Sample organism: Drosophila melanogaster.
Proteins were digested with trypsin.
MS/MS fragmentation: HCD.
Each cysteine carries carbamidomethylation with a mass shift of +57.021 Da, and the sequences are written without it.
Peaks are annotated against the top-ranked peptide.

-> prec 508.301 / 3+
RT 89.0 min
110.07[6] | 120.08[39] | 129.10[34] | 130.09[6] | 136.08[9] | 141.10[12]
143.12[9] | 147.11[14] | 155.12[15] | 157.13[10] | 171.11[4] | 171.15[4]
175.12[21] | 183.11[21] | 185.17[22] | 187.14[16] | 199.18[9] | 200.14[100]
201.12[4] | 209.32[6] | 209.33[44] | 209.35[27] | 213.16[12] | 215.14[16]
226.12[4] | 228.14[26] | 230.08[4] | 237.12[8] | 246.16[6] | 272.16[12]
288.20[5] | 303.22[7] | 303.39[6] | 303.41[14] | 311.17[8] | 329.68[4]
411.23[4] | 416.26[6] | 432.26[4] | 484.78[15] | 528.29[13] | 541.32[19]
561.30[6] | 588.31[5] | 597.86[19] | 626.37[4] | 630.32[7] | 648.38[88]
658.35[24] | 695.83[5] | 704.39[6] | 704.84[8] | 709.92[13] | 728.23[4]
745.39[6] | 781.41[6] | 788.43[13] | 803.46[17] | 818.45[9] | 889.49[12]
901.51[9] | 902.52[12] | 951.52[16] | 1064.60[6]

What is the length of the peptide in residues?
The peptide has 13 residues.

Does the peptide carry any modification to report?
No modification to report.

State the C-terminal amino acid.
Arginine, written R.

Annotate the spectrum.
- y1+ +R, 175.12
- y4+ +PQQ, 528.29
- y8++, 484.78
- y9++ +I, 541.32
- y10++ +L, 597.86
- y11++ +T, 648.38
- b2+ +NI, 228.14
- y6-NH3+, 781.41
- y8-NH3+, 951.52
- y9-NH3+, 1064.60
- b3-H2O+, 311.17
- a2+, 200.14

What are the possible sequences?
NITLIGINRPQQR
Reliability: 99%

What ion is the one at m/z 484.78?
The peak at m/z 484.78 belongs to y8++, i.e. the last 8 residues (GINRPQQR), charge 2+.

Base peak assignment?
The signal at m/z 200.14 is annotated a2+: the first 2 residues (NI), charge 1+, minus CO.

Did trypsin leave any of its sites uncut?
There are none.

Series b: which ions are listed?
b2.